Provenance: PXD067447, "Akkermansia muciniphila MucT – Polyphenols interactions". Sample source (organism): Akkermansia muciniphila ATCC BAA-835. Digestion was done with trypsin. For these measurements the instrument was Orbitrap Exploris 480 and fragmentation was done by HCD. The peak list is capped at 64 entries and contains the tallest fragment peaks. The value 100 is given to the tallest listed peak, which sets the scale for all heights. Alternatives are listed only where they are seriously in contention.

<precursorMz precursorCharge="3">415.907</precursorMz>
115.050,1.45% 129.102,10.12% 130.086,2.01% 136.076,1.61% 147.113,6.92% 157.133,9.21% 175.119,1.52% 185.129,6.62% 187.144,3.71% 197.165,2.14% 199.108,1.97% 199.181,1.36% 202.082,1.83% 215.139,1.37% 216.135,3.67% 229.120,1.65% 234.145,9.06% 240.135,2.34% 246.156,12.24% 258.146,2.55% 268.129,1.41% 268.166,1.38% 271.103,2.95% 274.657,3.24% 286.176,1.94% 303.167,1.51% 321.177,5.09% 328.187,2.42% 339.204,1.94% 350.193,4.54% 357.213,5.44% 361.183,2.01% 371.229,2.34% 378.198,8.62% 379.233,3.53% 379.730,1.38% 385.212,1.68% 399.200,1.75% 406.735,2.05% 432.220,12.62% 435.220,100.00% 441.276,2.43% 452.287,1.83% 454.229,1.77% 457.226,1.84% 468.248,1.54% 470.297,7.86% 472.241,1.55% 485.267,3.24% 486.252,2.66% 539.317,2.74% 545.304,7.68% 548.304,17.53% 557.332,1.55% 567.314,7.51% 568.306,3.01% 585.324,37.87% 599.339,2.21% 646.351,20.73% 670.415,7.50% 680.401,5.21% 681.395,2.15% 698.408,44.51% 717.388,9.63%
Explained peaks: y1 +K = 147.113, y2 +S = 234.145, y3 +S = 321.177, y4 +G = 378.198, y5 +G = 435.220, y6 +I = 548.304, y6 2+ = 274.657, b2 +KE = 258.146, b3 +V = 357.213, b4 +L = 470.297, b5 +D = 585.324, b6 +L = 698.408, y1-H2O = 129.102, y1-NH3 = 130.086, y2-H2O = 216.135, y3-H2O = 303.167, b2-H2O = 240.135, b3-H2O = 339.204, b4-H2O = 452.287, b5-H2O = 567.314, b6-H2O = 680.401, a5 = 557.332, a6 = 670.415, internal GG = 115.050, internal GGS = 202.082, internal EV = 229.120, internal VLD = 328.187, internal EVLD = 457.226
ID: KEVLDLIGGSSK, probability 99%
Matched intensity: 68% | Bond coverage: 10 of 11 | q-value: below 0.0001 | Taxon: Akkermansia muciniphila | Precursor neutral mass: 1244.699 Da | Stretches of unproven order: K1-E2